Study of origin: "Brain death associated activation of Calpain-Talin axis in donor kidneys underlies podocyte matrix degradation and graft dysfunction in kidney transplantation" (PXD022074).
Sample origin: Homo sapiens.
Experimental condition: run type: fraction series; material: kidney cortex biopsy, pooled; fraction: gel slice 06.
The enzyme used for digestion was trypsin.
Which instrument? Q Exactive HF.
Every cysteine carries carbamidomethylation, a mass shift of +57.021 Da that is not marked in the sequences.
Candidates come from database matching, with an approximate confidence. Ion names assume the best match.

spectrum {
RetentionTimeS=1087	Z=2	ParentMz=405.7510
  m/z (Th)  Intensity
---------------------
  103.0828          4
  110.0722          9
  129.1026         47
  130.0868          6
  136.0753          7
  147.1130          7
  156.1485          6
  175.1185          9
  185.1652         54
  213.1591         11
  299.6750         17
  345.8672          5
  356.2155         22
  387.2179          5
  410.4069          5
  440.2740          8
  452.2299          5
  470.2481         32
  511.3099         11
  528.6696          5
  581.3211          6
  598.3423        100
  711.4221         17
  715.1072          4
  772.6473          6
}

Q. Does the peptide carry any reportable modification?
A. No modifications to list.

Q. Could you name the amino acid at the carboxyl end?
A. K = lysine.

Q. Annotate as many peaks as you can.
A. 147.11 -> y1, 440.27 -> y3, 511.31 -> y4, 598.34 -> y5, 299.68 -> y5^2, 711.42 -> y6, 356.22 -> y6^2, 213.16 -> b2, 129.10 -> y1-H2O, 130.09 -> y1-NH3, 581.32 -> y5-NH3, 185.17 -> a2, 110.07 -> immonium H

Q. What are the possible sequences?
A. VLSAHRK (very high, 99%)

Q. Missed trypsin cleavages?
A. Missed cleavages: 1; C-terminal to R6.

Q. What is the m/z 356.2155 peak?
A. m/z 356.2155 represents y6^2, namely the last 6 residues (LSAHRK), charge 2+.